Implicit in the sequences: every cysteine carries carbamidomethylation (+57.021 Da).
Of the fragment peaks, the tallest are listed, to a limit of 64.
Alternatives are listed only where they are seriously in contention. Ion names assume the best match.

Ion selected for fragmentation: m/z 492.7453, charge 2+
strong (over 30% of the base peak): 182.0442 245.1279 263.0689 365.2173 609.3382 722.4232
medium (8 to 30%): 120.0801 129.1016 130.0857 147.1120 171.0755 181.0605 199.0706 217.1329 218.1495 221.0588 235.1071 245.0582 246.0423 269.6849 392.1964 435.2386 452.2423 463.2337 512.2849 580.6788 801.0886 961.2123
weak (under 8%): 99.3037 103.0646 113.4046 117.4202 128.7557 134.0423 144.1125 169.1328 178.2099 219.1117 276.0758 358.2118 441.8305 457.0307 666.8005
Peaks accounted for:
120.08 imm(F)
129.10 y1-H2O
130.09 y1-NH3
147.11 y1
199.07 b2-CH4SO
217.13 int. PF-CO
218.15 y2
219.11 int. FA
245.06 b2-H2O
245.13 int. PF
263.07 b2
358.21 int. LPF
365.22 y3
392.20 int. PFF
463.23 int. PFFA
512.28 y4
609.34 y5
722.42 y6
Top hit: DM(ox)LPFFAK
Chance of being right: 0.99
Modifications: oxidation on M2 | Elemental formula: C47H69N9O12S | Calculated monoisotopic mass: 983.4786 Da | Matched intensity: 63% | Bonds covered: 6 of 7 | Protein: beta-N-acetylhexosaminidase (Fjoh_4819, A5FAE4) | Residues: 696-703 | Measured neutral mass: 983.476 Da | Order not fixed by the main ion series: D1-M2

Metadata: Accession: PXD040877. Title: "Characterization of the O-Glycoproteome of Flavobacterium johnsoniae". This one is from Flavobacterium johnsoniae UW101. The sample: strain: UW101; extract: SDS-PAGE gel bands, trypsin digest. Enzymatic digestion was performed using trypsin. Acquisition was done on Orbitrap Fusion Lumos.